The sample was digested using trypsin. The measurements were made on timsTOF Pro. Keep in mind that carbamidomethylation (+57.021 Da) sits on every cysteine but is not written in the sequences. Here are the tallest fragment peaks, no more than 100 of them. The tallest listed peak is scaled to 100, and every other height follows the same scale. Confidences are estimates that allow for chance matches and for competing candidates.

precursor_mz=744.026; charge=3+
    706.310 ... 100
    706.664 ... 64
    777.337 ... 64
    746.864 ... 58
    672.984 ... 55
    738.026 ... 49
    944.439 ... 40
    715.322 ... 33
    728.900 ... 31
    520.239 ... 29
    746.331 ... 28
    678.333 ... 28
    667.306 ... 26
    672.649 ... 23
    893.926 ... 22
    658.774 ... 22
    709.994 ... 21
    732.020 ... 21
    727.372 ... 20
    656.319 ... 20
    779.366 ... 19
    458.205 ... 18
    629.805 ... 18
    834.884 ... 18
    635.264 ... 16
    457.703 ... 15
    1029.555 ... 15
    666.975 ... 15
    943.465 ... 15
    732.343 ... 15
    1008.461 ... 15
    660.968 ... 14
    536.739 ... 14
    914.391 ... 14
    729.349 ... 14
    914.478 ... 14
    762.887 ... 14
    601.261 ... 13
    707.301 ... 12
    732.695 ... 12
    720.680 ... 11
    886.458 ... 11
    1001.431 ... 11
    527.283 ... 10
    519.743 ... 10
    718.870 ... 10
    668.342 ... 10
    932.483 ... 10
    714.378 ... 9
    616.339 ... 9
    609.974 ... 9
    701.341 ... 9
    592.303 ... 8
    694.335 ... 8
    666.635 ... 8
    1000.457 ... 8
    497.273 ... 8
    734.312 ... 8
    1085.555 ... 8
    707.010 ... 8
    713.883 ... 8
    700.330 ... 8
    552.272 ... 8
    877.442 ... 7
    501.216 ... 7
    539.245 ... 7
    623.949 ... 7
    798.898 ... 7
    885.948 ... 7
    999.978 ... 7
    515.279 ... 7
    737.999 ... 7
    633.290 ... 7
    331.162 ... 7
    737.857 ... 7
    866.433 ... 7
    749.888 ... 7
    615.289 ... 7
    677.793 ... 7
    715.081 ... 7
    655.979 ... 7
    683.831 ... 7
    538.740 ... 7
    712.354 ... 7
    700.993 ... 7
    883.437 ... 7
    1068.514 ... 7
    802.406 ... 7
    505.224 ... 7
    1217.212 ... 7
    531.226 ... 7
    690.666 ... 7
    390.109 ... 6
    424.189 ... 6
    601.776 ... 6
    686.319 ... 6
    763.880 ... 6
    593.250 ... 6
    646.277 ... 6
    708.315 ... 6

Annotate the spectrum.
520.239 → y4
635.264 → y5 +D
706.310 → y6 +A
777.337 → y7 +A
914.391 → y8 +H
457.703 → y8²⁺
1001.431 → y9 +S
501.216 → y9²⁺
536.739 → y10²⁺ +A
601.261 → y11²⁺ +E
658.774 → y12²⁺ +D
715.322 → y13²⁺ +L
779.366 → y14²⁺ +K
893.926 → y16²⁺ +TQ
944.439 → y17²⁺ +T
1008.461 → y18²⁺ +Q
672.649 → y18³⁺
1029.555 → b9
515.279 → b9²⁺
727.372 → b13²⁺
762.887 → b14²⁺ +A
834.884 → y15-NH3²⁺
527.283 → b5-H2O
656.319 → b6-NH3
738.026 → prec-H2O³⁺
331.162 → TQT internal

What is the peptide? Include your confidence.
1. LTQTTQKLDEASHAADESER, 99%